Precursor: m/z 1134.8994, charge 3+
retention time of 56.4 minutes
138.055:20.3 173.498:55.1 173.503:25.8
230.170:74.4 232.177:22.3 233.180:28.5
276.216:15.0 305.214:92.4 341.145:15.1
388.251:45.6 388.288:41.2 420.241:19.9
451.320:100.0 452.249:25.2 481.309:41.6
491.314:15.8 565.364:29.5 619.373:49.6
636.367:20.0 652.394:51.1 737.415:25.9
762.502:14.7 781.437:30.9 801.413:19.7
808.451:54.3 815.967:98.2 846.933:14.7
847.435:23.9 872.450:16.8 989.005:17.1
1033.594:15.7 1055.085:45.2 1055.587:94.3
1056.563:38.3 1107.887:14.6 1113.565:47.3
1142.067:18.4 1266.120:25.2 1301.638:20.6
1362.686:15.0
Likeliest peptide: [TMTpro]-M[Oxidation]FTTAPENVDK[TMTpro]EDEDFQESNK[TMTpro]
ID confidence: 90%
Mods: a TMTpro tag on the N-terminus, oxidation on M1, a TMTpro tag on K11 and a TMTpro tag on K21; Molecular formula: C128[13C]21H231N29[15N]6O52S; Calculated monoisotopic mass: 3401.6755 Da; Mass error: +0.3 ppm; Bond coverage: 9 of 20; From protein: Ceruloplasmin (Cp, P13635); Taxon: Rattus norvegicus; Stretches of unproven order: F2-T4, P6-D10, K11-D15, F16-Q17
Interpreted peaks:
451.32 y1+
565.36 y2+
652.39 y3+
781.44 y4+
1056.56 y6+
989.01 y11++
1266.12 y16++
1301.64 y17++
452.25 b1+
801.41 b4+
872.45 b5+
636.37 b3-CH4SO+
737.42 b4-CH4SO+
808.45 b5-CH4SO+
1362.69 b10-CH4SO+
1113.57 p-CH4SO+++
341.15 int. PEN
305.21 tag ion

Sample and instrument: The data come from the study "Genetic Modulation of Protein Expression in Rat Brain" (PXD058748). Biological source: Rattus norvegicus. Sample details: material: whole brain. Protease used: trypsin. The mass spectrometer used was Orbitrap Fusion, with HCD as the fragmentation method.